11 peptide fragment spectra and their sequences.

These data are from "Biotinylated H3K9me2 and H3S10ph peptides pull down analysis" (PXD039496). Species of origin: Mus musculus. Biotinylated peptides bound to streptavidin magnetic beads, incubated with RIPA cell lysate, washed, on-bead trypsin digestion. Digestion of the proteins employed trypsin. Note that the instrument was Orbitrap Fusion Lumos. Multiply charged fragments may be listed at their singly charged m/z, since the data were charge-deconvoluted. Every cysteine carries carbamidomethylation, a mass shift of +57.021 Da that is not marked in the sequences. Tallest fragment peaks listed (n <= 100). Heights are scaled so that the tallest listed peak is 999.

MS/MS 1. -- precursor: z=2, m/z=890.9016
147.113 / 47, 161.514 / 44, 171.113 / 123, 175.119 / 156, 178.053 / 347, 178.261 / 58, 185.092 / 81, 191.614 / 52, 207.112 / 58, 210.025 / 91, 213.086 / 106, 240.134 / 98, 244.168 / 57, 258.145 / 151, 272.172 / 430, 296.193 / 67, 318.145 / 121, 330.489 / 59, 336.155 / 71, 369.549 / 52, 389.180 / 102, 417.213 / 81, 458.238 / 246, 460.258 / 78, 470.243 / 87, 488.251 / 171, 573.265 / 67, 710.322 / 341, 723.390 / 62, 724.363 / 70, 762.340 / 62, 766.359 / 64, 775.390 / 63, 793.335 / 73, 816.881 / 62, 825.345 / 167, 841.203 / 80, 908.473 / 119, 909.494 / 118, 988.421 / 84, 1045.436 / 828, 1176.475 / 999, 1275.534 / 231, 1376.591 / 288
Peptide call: VASFTVMGYDHDGEPR, probability 99%
Modifications: none
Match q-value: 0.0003
Neutral mass: 1779.789 Da
Labelled peaks:
y1	175.119
y2	272.172
y4	458.238
y5	573.265
y6	710.322
y7	825.345
y8	988.421
y9	1045.436
y10	1176.475
y11	1275.534
y12	1376.591
y13^2	762.340
b2	171.113
b3	258.145
b3-H2O	240.134
b5-H2O	488.251
b8-H2O	775.390
internal SFT-H2O	318.145
internal SFT	336.155

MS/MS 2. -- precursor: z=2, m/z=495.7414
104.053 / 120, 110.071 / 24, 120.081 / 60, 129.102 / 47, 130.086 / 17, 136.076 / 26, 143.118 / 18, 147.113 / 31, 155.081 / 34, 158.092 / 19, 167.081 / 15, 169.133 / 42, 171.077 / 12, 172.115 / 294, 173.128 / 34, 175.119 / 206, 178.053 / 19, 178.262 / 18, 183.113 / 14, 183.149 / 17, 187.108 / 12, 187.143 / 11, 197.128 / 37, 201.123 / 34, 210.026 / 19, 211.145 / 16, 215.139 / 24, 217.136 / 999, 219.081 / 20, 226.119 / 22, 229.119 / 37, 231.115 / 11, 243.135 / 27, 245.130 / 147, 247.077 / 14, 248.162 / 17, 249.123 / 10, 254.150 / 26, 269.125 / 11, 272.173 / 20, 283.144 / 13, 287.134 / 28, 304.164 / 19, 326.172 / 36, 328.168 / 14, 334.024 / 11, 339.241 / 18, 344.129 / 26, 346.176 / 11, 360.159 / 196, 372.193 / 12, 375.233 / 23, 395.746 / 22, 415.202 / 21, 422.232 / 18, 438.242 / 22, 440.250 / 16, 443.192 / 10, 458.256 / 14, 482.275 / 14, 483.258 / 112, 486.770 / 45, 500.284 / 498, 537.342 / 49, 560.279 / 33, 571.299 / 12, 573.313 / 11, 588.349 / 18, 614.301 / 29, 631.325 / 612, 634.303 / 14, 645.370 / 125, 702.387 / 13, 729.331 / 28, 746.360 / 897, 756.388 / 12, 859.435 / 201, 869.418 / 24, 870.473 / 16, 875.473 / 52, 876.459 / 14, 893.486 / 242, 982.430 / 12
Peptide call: MIDMPVER, probability 99%
Modifications: none
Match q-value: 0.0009
Neutral mass: 989.468 Da
Labelled peaks:
y1	175.119
y2	304.164
y4	500.284
y5	631.325
y6	746.360
y7	859.435
b2	245.130
b3	360.159
y1-NH3	158.092
y2-NH3	287.134
y4-H2O	482.275
y4-NH3	483.258
y5-NH3	614.301
y6-NH3	729.331
a2	217.136
internal PV-CO	169.133
internal PV	197.128
internal ID-CO	201.123
internal DM-CO	219.081
internal ID	229.119
internal DM	247.077
internal PVE	326.172
internal MPV	328.168
internal DMP	344.129
imm. M	104.053

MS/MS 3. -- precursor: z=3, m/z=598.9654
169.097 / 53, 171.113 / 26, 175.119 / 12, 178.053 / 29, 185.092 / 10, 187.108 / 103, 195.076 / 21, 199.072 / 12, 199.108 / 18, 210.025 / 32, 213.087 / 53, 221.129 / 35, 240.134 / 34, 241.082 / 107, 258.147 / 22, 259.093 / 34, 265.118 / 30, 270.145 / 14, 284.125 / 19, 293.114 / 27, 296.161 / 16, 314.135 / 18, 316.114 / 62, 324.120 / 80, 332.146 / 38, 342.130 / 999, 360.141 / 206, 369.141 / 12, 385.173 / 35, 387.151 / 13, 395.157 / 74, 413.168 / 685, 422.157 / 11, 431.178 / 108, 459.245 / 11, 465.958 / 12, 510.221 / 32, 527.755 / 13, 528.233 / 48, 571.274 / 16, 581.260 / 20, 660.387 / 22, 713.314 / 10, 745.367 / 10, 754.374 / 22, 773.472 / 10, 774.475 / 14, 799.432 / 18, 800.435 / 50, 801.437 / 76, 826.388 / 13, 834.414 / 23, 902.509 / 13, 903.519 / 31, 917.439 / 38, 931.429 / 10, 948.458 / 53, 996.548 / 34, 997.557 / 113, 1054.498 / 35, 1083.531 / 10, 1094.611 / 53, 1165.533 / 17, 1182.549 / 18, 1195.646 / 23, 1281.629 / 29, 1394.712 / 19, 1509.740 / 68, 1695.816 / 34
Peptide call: VWDIVQHYGTHHFR, probability 90%
Modifications: none
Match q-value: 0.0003
Neutral mass: 1793.874 Da
Labelled peaks:
y1	175.119
y3	459.245
y6	754.374
y7	917.439
y8	1054.498
y8^2	527.755
y9	1182.549
y10	1281.629
y11	1394.712
y12	1509.740
y13	1695.816
y9-NH3	1165.533

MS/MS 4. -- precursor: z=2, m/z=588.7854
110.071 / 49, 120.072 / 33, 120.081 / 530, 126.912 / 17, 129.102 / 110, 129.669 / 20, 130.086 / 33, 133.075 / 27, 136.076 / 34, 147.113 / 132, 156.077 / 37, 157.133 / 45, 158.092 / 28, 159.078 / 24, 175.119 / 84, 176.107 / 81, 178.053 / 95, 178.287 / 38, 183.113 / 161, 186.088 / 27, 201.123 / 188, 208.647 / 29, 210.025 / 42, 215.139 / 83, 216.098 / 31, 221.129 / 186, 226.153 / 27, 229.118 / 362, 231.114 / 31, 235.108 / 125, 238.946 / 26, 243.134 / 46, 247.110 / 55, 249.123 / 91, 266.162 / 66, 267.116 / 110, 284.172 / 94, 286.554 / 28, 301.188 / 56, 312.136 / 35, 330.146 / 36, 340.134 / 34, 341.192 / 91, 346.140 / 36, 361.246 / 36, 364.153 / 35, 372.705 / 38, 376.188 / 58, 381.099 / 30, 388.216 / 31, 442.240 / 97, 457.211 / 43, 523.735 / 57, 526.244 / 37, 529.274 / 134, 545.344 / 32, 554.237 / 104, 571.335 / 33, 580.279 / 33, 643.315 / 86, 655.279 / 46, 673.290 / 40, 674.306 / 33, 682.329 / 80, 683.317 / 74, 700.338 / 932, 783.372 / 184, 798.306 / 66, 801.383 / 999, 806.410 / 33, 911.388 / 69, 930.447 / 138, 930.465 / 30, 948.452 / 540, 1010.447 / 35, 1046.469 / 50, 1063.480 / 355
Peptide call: LDFTGNSTGHK, probability 99%
Modifications: none
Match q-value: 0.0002
Neutral mass: 1175.556 Da
Labelled peaks:
y1	147.113
y2	284.172
y3	341.192
y4	442.240
y5	529.274
y6	643.315
y7	700.338
y8	801.383
y9	948.452
y10	1063.480
b2	229.118
b3	376.188
y1-H2O	129.102
y1-NH3	130.086
y2-H2O	266.162
y7-H2O	682.329
y7-NH3	683.317
y8-H2O	783.372
y9-H2O	930.447
y10-NH3^2	523.735
a2	201.123
p-NH3^2	580.279
internal TG	159.078
internal FT-CO	221.129
internal FT-H2O	231.114
internal FT	249.123
internal DFT-H2O	346.140
internal DFT	364.153
imm. H	110.071
imm. F	120.081

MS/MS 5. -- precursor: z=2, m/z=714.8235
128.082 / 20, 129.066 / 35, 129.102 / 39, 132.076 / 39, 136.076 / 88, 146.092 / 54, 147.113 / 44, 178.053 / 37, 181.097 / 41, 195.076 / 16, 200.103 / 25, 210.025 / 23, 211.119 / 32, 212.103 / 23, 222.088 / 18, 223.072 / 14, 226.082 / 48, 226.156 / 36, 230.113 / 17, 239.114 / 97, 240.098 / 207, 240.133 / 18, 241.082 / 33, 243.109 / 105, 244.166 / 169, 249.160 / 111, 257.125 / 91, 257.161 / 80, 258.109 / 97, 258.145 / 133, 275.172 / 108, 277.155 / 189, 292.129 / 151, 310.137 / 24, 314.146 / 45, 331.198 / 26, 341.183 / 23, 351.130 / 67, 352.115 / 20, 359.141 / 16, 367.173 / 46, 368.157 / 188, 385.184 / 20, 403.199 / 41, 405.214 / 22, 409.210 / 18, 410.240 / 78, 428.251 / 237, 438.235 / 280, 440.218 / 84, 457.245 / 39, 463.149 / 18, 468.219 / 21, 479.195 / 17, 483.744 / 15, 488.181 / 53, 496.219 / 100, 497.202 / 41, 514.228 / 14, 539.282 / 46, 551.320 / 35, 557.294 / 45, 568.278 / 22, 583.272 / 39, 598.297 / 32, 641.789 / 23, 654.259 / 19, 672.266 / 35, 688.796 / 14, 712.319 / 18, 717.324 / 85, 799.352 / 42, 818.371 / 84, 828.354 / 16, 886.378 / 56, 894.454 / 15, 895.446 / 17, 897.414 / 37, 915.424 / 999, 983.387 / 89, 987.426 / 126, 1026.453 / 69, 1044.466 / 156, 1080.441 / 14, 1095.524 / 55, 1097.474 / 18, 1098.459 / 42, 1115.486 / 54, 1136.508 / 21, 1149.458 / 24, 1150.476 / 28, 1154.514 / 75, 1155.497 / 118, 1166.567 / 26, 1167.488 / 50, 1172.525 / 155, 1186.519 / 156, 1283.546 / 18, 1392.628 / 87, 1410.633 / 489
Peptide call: QQQEPTCEPSPK, probability 99%
Modifications: only the fixed ones
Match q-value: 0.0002
Neutral mass: 1427.632 Da
Labelled peaks:
y1	147.113
y2	244.166
y3	331.198
y4	428.251
y5	557.294
y6	717.324
y7	818.371
y8	915.424
y9	1044.466
y10	1172.525
b2	257.125
b3	385.184
b4	514.228
b9	1098.459
y1-H2O	129.102
y2-H2O	226.156
y4-H2O	410.240
y5-H2O	539.282
y8-H2O	897.414
y9-H2O	1026.453
y10-H2O	1154.514
y10-NH3	1155.497
y11-NH3	1283.546
y11-H2O^2	641.789
b2-H2O	239.114
b2-NH3	240.098
b3-H2O	367.173
b3-NH3	368.157
b4-H2O	496.219
b4-NH3	497.202
b8-H2O	983.387
b9-H2O	1080.441
internal QE-CO	230.113
internal QE	258.109
internal PTC	359.141
internal EPTC	488.181
internal PTCEPS	672.266

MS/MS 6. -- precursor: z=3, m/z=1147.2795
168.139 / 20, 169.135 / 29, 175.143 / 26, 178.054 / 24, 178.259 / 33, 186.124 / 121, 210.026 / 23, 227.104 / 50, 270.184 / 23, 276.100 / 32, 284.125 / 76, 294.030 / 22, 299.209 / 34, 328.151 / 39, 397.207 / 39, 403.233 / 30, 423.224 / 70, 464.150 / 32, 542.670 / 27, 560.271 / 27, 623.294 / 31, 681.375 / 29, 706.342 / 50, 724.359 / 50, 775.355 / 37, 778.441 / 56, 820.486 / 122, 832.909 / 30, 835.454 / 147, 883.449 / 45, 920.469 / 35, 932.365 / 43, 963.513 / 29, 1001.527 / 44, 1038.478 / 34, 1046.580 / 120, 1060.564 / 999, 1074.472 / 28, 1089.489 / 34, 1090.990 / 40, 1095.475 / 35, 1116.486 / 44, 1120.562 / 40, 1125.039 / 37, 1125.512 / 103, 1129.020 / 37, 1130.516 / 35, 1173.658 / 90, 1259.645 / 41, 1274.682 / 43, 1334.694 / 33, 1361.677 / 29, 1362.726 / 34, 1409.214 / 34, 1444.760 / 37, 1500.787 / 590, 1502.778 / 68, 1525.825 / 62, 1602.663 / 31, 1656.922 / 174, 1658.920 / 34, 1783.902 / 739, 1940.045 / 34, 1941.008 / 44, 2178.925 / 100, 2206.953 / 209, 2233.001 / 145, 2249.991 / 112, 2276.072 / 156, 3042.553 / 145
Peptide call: VLGKPEPVPEPVAETLPGEPETLPQGPANAHLR, probability 90%
Modifications: none
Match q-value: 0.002
Neutral mass: 3438.817 Da
Labelled peaks:
y6	681.375
y7	778.441
y8	835.454
y9	963.513
y10	1060.564
y11	1173.658
y12	1274.682
y14	1500.787
y17	1783.902
y29	3042.553
b3	270.184
b8	820.486
b10	1046.580
b16	1656.922
b19	1940.045
y17-H2O^2	883.449
b15-H2O	1525.825
internal GK	186.124
internal PE	227.104
internal PGE	284.125
internal LGK	299.209
internal PET	328.151
internal EPVA	397.207
internal PEPV	423.224

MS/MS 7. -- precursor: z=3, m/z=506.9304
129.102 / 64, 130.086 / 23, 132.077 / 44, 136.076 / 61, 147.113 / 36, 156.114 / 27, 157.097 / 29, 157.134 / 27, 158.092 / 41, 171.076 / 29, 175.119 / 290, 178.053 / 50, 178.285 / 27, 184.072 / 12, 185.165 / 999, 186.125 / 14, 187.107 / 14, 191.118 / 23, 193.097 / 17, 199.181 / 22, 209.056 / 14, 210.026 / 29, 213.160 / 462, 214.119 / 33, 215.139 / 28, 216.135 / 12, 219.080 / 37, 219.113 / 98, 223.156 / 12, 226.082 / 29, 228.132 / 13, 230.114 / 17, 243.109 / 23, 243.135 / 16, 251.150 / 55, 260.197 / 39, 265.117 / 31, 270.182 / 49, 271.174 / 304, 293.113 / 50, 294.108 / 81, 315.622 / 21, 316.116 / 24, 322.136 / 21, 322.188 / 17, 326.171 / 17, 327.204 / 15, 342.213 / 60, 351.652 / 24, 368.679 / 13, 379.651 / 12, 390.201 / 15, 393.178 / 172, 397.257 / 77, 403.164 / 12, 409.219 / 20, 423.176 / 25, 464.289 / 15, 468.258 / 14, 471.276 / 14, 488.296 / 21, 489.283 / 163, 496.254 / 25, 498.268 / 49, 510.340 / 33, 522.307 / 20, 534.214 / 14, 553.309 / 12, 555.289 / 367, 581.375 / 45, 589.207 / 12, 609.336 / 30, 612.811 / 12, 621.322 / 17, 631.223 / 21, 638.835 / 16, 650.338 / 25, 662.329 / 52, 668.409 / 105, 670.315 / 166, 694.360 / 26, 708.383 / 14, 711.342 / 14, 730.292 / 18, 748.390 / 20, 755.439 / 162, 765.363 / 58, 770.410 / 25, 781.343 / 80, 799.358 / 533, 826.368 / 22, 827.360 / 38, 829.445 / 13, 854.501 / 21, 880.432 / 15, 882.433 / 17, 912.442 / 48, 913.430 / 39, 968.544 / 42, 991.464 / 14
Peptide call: NQGNHNVSSAIHLK, probability 90%
Modifications: none
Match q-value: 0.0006
Neutral mass: 1517.769 Da
Labelled peaks:
y1	147.113
y2	260.197
y3	397.257
y4	510.340
y5	581.375
y6	668.409
y7	755.439
y8	854.501
y9	968.544
y10^2	553.309
y12^2	638.835
b2	243.109
y1-H2O	129.102
y1-NH3	130.086
y13-NH3^2	694.360
b2-NH3	226.082

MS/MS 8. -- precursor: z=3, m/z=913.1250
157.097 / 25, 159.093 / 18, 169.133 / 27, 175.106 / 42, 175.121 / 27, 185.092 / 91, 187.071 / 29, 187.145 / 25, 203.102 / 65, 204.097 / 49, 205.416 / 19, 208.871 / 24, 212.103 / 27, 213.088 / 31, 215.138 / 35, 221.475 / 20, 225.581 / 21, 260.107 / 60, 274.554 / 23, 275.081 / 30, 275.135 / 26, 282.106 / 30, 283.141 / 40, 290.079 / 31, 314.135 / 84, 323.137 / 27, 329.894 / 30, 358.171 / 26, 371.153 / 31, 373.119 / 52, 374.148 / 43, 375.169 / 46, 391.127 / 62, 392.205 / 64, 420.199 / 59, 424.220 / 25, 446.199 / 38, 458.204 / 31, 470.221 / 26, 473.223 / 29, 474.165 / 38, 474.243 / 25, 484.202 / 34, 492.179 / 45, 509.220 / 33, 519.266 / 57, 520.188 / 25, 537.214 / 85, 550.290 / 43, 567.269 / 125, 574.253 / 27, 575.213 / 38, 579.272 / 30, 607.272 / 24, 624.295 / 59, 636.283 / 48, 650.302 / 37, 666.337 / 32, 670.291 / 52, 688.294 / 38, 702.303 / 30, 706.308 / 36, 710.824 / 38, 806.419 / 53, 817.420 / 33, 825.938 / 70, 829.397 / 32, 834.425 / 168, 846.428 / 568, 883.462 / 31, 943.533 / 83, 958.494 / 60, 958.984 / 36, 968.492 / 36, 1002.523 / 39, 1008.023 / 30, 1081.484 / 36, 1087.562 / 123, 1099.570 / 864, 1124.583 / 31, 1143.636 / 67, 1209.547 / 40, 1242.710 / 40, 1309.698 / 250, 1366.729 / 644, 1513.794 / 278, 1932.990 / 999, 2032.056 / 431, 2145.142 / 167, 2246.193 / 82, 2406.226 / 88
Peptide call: TTECTIVPANHFGPIPGVPVGTMWR, probability 99%
Modifications: only the fixed ones
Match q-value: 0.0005
Neutral mass: 2736.353 Da
Labelled peaks:
y1	175.121
y5	650.302
y7	846.428
y9	1002.523
y10	1099.570
y10^2	550.290
y12	1309.698
y13	1366.729
y14	1513.794
y15^2	825.938
y18	1932.990
y19	2032.056
y20	2145.142
y21	2246.193
y22	2406.226
b2	203.102
b4	492.179
b6	706.308
y7-NH3	829.397
y15-NH3^2	817.420
y18-NH3^2	958.494
y19-NH3^2	1008.023
b2-H2O	185.092
b3-H2O	314.135
b4-H2O	474.165
b5-H2O	575.213
b6-H2O	688.294
a2	175.106
internal GV	157.097
internal TI-CO	187.145
internal TI	215.138
internal PAN	283.141
internal EC	290.079
internal TEC-H2O	373.119
internal CTI	375.169
internal TEC	391.127
internal PANH	420.199
internal PANHF	567.269
imm. W	159.093

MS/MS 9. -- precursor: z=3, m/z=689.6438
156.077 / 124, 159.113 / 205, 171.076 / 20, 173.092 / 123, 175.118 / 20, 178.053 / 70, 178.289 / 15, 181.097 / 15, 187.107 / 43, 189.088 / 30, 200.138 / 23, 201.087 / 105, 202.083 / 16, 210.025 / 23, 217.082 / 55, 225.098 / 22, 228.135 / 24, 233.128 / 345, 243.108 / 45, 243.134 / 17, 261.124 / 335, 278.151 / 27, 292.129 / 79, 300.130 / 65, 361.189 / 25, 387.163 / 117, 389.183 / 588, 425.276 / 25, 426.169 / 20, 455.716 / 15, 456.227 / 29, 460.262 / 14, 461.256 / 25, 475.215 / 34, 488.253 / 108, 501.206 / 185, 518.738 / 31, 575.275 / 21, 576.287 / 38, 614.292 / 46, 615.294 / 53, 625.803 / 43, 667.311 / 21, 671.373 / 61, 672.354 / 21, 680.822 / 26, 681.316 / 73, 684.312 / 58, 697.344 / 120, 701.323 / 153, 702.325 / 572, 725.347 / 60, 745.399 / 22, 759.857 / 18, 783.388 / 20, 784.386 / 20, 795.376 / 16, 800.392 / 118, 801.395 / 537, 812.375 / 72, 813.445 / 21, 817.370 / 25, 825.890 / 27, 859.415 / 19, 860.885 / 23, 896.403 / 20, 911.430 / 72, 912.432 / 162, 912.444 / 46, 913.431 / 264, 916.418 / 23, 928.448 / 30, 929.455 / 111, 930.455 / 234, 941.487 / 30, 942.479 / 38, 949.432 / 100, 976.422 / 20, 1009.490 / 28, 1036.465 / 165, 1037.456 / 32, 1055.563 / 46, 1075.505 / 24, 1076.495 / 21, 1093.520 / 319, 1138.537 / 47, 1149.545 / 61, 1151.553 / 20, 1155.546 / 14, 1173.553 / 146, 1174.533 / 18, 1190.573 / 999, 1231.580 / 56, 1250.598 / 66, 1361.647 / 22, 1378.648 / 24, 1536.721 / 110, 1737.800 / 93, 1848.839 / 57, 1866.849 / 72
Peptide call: AEESNSAQTLSHDGGFFNR, probability 99%
Modifications: none
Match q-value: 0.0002
Neutral mass: 2065.910 Da
Labelled peaks:
y1	175.118
y6	697.344
y7	812.375
y8	949.432
y8^2	475.215
y9	1036.465
y9^2	518.738
y10	1149.545
y10^2	575.275
y11	1250.598
y11^2	625.803
y12	1378.648
y13^2	725.347
y14	1536.721
y15^2	825.890
y16	1737.800
y17	1866.849
b2	201.087
y12-NH3	1361.647
y12-H2O^2	680.822
y12-NH3^2	681.316
y14-H2O^2	759.857
y15-NH3^2	817.370
y16-NH3^2	860.885
y17-H2O	1848.839
a2	173.092

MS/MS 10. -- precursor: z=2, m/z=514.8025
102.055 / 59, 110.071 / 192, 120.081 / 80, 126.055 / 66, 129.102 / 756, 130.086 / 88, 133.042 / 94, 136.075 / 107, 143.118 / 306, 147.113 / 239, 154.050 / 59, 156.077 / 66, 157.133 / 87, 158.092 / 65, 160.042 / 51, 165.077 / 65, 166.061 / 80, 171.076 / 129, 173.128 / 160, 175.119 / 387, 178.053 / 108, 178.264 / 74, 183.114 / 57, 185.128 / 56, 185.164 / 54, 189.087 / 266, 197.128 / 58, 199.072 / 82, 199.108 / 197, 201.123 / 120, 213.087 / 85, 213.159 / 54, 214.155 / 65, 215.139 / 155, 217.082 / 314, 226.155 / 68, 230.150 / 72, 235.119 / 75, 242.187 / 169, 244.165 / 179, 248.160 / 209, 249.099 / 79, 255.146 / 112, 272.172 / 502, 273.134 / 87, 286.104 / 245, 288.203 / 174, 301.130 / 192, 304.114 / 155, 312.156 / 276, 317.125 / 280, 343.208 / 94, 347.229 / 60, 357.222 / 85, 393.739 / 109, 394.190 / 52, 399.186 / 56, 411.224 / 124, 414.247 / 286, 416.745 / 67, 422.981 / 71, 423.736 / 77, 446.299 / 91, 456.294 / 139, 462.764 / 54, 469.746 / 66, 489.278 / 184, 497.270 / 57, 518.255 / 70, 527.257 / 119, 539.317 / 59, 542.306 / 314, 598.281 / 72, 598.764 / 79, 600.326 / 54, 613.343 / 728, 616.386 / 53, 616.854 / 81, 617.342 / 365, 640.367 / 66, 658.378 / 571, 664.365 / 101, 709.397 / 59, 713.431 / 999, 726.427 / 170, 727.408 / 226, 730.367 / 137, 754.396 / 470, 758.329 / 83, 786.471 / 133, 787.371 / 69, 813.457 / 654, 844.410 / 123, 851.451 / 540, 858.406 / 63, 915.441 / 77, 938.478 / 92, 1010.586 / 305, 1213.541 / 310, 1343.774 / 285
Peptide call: ELKPDVVTK, probability 90%
Modifications: none
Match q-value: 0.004
Neutral mass: 1027.590 Da
Labelled peaks:
y1	147.113
y2	248.160
y3	347.229
y4	446.299
y6	658.378
y7	786.471
y7^2	393.739
y1-H2O	129.102
y1-NH3	130.086
y2-H2O	230.150
y6-H2O	640.367
b6-H2O	664.365
a1	102.055
a2	215.139

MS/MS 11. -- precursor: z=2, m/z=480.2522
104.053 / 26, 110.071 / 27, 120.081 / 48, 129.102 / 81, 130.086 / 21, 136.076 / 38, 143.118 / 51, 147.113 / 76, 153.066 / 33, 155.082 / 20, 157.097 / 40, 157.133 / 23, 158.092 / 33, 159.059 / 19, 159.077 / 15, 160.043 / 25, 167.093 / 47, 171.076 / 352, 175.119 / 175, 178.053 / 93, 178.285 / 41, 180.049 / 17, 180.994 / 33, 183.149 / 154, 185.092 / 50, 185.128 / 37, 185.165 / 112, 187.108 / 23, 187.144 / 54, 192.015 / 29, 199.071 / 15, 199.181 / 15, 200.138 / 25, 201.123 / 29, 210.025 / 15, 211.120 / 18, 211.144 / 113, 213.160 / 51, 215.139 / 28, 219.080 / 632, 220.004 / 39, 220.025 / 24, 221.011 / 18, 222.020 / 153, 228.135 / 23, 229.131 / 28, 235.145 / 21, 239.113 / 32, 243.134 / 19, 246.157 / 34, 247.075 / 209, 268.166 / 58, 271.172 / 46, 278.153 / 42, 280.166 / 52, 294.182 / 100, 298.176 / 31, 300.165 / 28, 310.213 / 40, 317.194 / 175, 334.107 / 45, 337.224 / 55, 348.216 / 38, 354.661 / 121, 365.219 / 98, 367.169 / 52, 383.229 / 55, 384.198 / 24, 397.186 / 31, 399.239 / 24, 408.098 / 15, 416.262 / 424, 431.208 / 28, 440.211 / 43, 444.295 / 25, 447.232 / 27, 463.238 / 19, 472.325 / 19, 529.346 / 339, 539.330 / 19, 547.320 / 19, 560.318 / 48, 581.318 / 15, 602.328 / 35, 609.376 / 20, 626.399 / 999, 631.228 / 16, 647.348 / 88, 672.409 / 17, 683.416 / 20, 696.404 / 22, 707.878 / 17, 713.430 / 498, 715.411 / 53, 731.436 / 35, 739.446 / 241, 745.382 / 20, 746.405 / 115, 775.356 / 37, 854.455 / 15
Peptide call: DMSPLVAAR, probability 99%
Modifications: none
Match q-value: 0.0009
Neutral mass: 958.490 Da
Labelled peaks:
y1	175.119
y2	246.157
y3	317.194
y4	416.262
y5	529.346
y6	626.399
y7	713.430
b2	247.075
b3	334.107
y1-NH3	158.092
y2-NH3	229.131
y3-NH3	300.165
y4-NH3	399.239
y6-NH3	609.376
y7-NH3	696.404
y7-H2O^2	348.216
a2	219.080
internal SP-CO	157.097
internal PL-CO	183.149
internal SP	185.092
internal LV-CO	185.165
internal PL	211.144
internal LV	213.160
internal SPL-H2O	280.166
internal SPL	298.176
internal PLV	310.213
imm. M	104.053